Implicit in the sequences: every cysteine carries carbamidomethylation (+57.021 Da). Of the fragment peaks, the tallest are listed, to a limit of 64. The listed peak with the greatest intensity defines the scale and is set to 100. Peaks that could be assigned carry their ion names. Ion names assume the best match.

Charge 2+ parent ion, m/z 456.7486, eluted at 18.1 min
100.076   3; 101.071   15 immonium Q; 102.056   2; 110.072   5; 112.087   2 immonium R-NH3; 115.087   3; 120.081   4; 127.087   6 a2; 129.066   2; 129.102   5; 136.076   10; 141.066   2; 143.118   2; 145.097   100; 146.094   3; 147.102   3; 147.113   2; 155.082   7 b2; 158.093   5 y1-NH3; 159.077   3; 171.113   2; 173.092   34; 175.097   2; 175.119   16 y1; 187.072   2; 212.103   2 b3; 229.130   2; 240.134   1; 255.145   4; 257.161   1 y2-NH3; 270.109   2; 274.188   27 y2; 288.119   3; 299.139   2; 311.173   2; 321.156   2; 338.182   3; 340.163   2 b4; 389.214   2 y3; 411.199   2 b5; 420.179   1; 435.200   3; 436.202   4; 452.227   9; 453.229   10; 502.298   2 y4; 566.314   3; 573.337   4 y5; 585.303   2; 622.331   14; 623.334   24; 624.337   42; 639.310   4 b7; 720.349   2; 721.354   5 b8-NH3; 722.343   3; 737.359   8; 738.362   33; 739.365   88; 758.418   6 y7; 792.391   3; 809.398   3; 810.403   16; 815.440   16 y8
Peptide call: PGGQAIDVR
Probability: 0.99
Modified residues: none; Formula: C38H65N13O13; Monoisotopic mass: 911.4825 Da; Mass error: +0.2 ppm; Intensity explained: 21%; Cleavages seen: 8 of 8; Protein: Uncharacterized protein Rv1260 (Rv1260, P9WM51); Protein positions: 38-46; Protein's organism: Mycobacterium tuberculosis

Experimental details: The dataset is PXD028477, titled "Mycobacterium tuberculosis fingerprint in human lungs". Organisms in this study: Homo sapiens and Mycobacterium tuberculosis H37Rv. Sample details: material: exhaled breath condensate; extract: total protein, trypsin digest. Protein cleavage by trypsin. Instrument for these spectra: Q Exactive HF-X.